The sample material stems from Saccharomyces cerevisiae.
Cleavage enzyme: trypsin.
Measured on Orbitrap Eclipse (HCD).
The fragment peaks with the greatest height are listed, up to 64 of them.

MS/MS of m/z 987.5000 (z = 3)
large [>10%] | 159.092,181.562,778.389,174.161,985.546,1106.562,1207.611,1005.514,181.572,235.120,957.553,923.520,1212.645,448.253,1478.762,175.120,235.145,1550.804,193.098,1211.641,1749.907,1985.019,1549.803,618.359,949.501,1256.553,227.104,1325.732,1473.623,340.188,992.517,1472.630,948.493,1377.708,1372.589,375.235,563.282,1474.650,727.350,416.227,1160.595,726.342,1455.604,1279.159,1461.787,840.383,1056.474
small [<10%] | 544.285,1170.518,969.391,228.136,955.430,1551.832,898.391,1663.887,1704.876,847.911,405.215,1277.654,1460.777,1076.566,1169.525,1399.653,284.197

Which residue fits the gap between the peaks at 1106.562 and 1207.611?
The match is threonine (T): gap 101.049, residue mass 101.048.

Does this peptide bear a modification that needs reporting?
Yes. On the peptide: acetylation on K16, acetylation on K20 and carbamidomethylation on C21.

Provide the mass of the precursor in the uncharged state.
Using (m/z − 1.00728) × 3, the mass is 2959.478 Da.

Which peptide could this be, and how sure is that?
GYWGTNLGQPHSLATK[+42.0106]TTGK[+42.0106]C[+57.0215]GSVTVR
P(correct): 90%

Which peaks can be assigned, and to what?
Imm-W 159.092; y1 175.120; a2 193.098; y3 375.235; y6 618.359; y7 778.389; y8 948.493; y18++ 992.517; y9 1005.514; y10 1106.562; y11 1207.611; y24++ 1277.654; y12 1377.708; y13 1478.762; y14 1549.803; y14 13C 1550.804; y16 1749.907

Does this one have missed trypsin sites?
None present.